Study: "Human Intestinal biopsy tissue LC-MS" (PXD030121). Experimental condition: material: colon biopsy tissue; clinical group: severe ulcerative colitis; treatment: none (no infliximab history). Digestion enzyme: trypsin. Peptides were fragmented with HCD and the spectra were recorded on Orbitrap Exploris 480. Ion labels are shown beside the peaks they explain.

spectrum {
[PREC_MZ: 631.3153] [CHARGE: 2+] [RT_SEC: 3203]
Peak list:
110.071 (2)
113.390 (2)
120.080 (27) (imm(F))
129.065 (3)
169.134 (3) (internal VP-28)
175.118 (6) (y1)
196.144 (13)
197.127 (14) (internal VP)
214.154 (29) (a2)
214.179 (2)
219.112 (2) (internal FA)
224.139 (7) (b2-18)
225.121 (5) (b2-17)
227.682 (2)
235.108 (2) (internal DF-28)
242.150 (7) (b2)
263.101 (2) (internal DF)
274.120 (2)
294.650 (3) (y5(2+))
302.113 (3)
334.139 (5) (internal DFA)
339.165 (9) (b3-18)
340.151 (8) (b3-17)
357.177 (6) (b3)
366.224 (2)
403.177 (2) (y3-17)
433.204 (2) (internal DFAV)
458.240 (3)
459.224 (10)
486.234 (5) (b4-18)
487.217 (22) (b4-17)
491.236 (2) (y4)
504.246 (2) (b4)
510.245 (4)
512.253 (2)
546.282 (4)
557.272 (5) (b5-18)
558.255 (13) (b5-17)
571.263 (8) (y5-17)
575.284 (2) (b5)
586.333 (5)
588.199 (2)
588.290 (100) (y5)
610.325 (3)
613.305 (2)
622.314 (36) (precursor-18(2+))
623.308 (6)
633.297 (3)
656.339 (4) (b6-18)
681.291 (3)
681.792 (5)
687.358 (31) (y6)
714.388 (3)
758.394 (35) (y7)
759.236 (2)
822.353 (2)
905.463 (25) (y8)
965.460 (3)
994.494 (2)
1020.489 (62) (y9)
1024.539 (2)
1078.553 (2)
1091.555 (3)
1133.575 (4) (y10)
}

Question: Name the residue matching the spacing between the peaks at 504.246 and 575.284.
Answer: With a residue mass of 71.037, alanine (A) matches the gap of 71.038.

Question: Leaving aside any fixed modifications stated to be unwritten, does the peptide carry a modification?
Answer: No modifications to list.

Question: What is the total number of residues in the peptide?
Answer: 11 residues.

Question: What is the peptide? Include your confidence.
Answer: QIDFAVPANMR - very likely, 90%